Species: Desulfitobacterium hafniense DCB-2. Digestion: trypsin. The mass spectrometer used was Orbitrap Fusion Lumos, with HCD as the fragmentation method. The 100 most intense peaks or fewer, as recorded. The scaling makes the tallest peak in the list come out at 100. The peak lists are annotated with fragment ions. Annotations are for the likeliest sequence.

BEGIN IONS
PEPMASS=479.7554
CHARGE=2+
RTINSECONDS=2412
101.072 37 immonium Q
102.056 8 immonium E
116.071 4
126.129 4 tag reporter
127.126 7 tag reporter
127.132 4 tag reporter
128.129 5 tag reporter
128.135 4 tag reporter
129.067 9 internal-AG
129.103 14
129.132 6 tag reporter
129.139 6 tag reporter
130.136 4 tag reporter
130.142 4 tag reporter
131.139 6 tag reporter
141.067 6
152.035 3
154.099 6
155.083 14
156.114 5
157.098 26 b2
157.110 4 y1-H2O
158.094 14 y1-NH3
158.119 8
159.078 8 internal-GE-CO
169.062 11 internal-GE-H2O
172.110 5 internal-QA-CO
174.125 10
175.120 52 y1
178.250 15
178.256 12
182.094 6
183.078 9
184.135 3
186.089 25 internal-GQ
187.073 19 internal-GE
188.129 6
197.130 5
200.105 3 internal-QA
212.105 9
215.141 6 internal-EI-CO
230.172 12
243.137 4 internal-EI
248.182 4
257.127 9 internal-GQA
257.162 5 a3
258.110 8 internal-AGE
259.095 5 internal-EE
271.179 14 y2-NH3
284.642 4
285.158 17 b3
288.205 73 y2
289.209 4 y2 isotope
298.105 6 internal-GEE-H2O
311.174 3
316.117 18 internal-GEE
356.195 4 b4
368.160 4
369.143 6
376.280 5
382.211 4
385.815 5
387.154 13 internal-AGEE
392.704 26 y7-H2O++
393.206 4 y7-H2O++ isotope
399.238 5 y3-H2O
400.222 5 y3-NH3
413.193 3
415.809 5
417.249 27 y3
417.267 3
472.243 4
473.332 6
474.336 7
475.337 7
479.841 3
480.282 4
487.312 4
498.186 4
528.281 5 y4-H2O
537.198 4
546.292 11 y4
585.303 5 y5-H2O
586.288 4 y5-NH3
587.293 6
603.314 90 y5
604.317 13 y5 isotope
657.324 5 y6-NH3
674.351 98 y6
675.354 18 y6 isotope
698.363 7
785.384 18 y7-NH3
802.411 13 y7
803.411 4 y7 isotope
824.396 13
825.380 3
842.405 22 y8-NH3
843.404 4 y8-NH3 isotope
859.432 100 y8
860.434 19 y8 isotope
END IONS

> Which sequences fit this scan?
VGQAGEEIR
Chance of being right: 99%
Not ruled out: none

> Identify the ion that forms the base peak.
The signal at m/z 859.432 is annotated y8: the last 8 residues (GQAGEEIR), charge 1+.

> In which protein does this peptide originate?
Precorrin-2 C20-methyltransferase (Dhaf_1297, B8G235), residues 215 to 223.

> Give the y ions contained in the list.
y1, y2, y3, y4, y5, y6, y7 and y8.